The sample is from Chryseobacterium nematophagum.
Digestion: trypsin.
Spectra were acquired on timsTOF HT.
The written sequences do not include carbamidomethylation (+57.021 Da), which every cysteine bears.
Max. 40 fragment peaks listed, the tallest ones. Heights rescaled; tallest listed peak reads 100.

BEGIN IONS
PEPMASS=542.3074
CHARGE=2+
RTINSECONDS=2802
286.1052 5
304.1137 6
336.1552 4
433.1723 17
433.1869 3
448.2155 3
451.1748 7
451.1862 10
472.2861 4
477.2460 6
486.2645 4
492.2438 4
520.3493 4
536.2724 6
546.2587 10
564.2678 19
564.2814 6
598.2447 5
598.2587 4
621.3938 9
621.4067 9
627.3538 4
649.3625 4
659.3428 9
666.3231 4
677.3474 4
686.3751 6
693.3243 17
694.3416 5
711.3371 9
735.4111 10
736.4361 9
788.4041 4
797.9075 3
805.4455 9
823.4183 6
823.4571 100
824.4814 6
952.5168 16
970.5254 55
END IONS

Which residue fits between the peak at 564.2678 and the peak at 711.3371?
Observed difference: 147.0693. Matching residue: phenylalanine (F). Residue mass: 147.0684.

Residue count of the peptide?
Peptide length = 9 residues.

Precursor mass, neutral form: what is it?
1082.600 Da, where the mass equals 2 times (m/z − 1.00728).

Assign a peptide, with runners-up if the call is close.
* IFSDTFILK - almost certain, 99%

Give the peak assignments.
823.4571: y7
970.5254: y8
564.2678: b5
693.3243: b6-H2O
952.5168: y8-H2O
546.2587: b5-H2O
451.1862: internal-FSDT
805.4455: y7-H2O
621.3938: y5
711.3371: b6
304.1137: internal-SDT
536.2724: a5
286.1052: internal-SDT-H2O
520.3493: y4

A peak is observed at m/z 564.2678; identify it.
You are looking at b5 at m/z 564.2678, which corresponds to the first 5 residues (IFSDT), charge 1+.

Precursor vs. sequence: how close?
The error is -0.9 ppm, given a calculated m/z of 542.3079.

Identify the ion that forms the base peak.
m/z 823.4571 is identified as y7, representing the last 7 residues (SDTFILK), charge 1+.

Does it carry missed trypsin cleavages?
None present.